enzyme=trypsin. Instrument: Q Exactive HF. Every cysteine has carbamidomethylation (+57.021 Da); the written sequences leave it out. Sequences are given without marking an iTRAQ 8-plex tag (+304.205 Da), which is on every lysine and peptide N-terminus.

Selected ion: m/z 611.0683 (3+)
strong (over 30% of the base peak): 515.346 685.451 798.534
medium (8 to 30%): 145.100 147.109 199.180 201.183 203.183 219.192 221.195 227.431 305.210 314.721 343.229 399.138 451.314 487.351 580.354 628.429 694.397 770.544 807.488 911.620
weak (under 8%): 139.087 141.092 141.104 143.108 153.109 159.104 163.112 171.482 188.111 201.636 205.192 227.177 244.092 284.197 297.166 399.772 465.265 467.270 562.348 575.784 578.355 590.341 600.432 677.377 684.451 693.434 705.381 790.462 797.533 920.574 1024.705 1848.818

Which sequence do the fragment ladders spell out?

Precursor m/z 611.0683 at 3+ works out to 1830.183 Da neutral mass.

The y ladder begins at 19.018 (water plus a proton) and is read from the C-terminus:
y1 451.314: +432.296 = K(+304.21)
y2 580.354: +129.040 = E
y3 694.397: +114.043 = N
y4 807.488: +113.091 = L/I
y5 920.574: +113.086 = L/I
MH+ exceeds the last y ion by 910.62, corresponding to a gap, left open

b fragments, read from the N-terminus, starting with one proton (1.007):
b2 515.346: +514.339 = a gap that may be L/I + P, after taking off the terminal +304.21 (this step gives no order)
b3 628.429: +113.083 = L/I
b4 685.451: +57.022 = G
b5 798.534: +113.083 = L/I
b6 911.620: +113.086 = L/I
b7 1024.705: +113.085 = L/I

Combined: [514.339]LGLLLLNEK. These steps give only the mass of each gap. L stands for leucine or isoleucine, which have the same mass.

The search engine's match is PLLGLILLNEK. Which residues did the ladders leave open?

514.339 = (itraq8)-PL (calculated 514.342)
The peptide's calculated mass is 1830.180 Da.

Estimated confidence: 99%
Identified fragments: 451.314 (y1) | 580.354 (y2) | 694.397 (y3) | 807.488 (y4) | 920.574 (y5) | 515.346 (b2) | 628.429 (b3) | 685.451 (b4) | 798.534 (b5) | 911.620 (b6) | 1024.705 (b7) | 562.348 (y2-H2O) | 677.377 (y3-NH3) | 790.462 (y4-NH3) | 487.351 (a2) | 600.432 (a3) | 770.544 (a5) | 244.092 (internal NE) | 284.197 (internal LLG) | 305.210 (cleaved tag)